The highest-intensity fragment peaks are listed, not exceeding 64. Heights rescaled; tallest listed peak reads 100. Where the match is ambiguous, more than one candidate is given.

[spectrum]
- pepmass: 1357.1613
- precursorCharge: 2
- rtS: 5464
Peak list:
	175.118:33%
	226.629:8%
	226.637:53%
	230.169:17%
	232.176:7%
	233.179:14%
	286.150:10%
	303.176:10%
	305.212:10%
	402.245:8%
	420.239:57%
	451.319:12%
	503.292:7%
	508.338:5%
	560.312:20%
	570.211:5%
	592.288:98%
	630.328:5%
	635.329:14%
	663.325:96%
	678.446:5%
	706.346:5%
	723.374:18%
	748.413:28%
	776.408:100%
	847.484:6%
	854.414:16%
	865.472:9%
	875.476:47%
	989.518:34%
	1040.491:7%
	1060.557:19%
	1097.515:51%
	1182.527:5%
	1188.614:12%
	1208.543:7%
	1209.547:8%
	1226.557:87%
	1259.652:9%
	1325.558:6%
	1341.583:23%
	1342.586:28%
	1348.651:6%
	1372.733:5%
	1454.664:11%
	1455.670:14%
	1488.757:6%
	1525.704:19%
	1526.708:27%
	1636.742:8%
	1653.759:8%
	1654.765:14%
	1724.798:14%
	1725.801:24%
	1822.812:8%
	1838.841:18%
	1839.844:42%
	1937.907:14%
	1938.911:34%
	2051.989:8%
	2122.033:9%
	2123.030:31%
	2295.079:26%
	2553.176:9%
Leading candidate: [+304.2071]-DGDAIVNAQAIDEGWMYGTVQR, high, 99%
Elemental formula: C111[13C]7H182N30[15N]2O39S
Calculated monoisotopic mass: 2712.3138 Da
Precursor error: -2.1 ppm
Bonds covered: 20 of 21
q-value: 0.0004
Measured neutral mass: 2712.308 Da
Order not shown by the fragments: G2-D3
Fragment annotation:
175.118  y1
286.150  y2-NH3
303.176  y2
305.212  intact tag
402.245  y3
420.239  b1
503.292  y4
560.312  y5
592.288  b3
635.329  a4
663.325  b4
706.346  y6-NH3
723.374  y6
748.413  a5
776.408  b5
847.484  a6
854.414  y7
875.476  b6
989.518  b7
1040.491  y8
1060.557  b8
1097.515  y9
1188.614  b9
1208.543  y10-H2O
1209.547  y10-H2O 13C
1226.557  y10
1259.652  b10
1341.583  y11
1342.586  y11 13C
1348.651  parent-NH3²⁺
1372.733  b11
1454.664  y12
1455.670  y12 13C
1525.704  y13
1526.708  y13 13C
1636.742  y14-NH3
1653.759  y14
1654.765  y14 13C
1724.798  y15
1725.801  y15 13C
1838.841  y16
1937.907  y17
2122.033  y19

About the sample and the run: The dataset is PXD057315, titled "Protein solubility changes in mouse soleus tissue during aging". Origin (species): Mus musculus. Experimental condition: run type: fraction series; material: soleus muscle; fraction: 54. Peptides were generated by digestion with trypsin. MS instrument: Orbitrap Exploris 480 | fragmentation: HCD.